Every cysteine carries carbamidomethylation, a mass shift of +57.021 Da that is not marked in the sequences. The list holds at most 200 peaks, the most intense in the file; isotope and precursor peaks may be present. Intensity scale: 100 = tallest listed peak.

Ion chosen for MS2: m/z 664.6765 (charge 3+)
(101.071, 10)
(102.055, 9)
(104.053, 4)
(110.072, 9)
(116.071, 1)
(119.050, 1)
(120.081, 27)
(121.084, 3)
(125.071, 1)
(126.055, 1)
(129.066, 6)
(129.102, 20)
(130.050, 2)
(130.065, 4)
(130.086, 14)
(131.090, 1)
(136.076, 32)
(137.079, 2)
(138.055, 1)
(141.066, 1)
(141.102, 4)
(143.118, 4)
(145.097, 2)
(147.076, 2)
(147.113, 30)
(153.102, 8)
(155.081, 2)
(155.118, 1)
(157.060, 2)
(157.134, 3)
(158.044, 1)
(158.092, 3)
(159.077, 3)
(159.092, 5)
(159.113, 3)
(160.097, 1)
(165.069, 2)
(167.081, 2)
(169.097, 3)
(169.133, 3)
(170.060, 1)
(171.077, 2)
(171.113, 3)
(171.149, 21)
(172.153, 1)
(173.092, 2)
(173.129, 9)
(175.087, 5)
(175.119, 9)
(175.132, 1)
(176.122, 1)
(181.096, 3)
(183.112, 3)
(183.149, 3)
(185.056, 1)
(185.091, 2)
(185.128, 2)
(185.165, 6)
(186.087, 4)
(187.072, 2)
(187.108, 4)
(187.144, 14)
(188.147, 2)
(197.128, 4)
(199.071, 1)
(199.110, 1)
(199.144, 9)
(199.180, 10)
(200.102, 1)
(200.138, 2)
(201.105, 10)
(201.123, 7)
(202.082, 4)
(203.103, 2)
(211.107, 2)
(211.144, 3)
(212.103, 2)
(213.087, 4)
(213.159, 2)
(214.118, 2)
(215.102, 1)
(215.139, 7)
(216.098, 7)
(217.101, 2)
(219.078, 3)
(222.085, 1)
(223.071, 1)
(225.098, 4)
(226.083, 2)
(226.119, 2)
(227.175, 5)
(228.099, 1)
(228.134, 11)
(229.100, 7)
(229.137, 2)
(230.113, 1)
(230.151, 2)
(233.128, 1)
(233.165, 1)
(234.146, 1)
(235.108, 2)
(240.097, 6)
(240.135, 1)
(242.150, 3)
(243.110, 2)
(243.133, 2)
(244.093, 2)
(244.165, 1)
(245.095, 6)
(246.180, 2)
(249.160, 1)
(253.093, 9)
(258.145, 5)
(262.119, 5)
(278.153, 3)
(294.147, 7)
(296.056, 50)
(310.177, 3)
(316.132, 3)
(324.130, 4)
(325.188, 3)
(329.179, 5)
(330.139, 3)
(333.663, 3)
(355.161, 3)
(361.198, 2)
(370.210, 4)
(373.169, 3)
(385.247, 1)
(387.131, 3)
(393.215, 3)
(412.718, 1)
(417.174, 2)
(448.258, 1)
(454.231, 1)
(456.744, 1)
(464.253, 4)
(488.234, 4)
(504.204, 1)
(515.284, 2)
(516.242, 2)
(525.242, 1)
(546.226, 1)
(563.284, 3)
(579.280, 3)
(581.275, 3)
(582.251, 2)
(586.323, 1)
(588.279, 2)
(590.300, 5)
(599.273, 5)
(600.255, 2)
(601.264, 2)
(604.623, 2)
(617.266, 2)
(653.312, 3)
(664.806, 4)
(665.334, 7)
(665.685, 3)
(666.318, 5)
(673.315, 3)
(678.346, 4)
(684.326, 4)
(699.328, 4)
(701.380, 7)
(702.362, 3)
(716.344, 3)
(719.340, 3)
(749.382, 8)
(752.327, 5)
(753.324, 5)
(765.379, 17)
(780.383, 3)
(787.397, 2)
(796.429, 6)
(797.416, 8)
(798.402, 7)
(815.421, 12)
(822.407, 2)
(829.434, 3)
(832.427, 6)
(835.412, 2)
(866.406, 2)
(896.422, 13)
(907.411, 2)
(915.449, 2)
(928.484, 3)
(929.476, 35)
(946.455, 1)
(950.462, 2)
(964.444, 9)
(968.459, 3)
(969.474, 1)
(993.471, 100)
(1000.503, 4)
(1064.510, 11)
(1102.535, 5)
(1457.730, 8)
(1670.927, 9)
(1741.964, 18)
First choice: VVSQNSSLLAPMSVDAVM(ox)K (secure, 99%)
Modified residues: oxidation on M18
Chemical formula: C84H146N22O29S2
Theoretical neutral mass: 1991.0067 Da
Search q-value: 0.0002
Residues whose order the peaks leave open: S3-L8
Peak identities: 993.471 (y9) | 929.476 (y9-CH4SO) | 147.113 (y1) | 171.149 (a2) | 129.102 (y1-H2O) | 765.379 (y7) | 130.086 (y1-NH3) | 896.422 (y8) | 815.421 (b8) | 1064.510 (y10) | 101.071 (Q immonium) | 199.144 (b2) | 797.416 (b8-H2O) | 701.380 (y7-CH4SO) | 798.402 (b8-NH3) | 294.147 (y2) | 832.427 (y8-CH4SO) | 678.346 (y6) | 464.253 (y4) | 104.053 (M immonium) | 684.326 (b7-H2O) | 488.234 (y9-H2O++) | 579.280 (y5) | 393.215 (y3) | 316.132 (int. PMS) | 373.169 (int. SVDA) | 330.139 (int. SQN) | 515.284 (y5-CH4SO) | 601.264 (int. PMSVDA) | 230.151 (y2-CH4SO) | 417.174 (int. SQNS) | 172.153 (a2 13C) | 131.090 (y1-NH3 13C)

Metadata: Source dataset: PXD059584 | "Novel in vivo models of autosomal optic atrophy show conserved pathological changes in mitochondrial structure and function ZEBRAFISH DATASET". The sample analysed here came from Danio rerio. The study tests how loss of Opa1, the gene behind autosomal optic atrophy, affects mitochondrial proteins in vivo, using zebrafish opa1 crispant larvae. Heads of opa1 crispant and buffer-injected control larvae at about 123 hours post fertilisation were compared by label-free proteomics. Recorded for this sample: material: larval heads. The enzyme used for digestion was trypsin. Data acquired on Q Exactive. Fragment m/z values are singly charged equivalents where a charge could be assigned, and as recorded otherwise.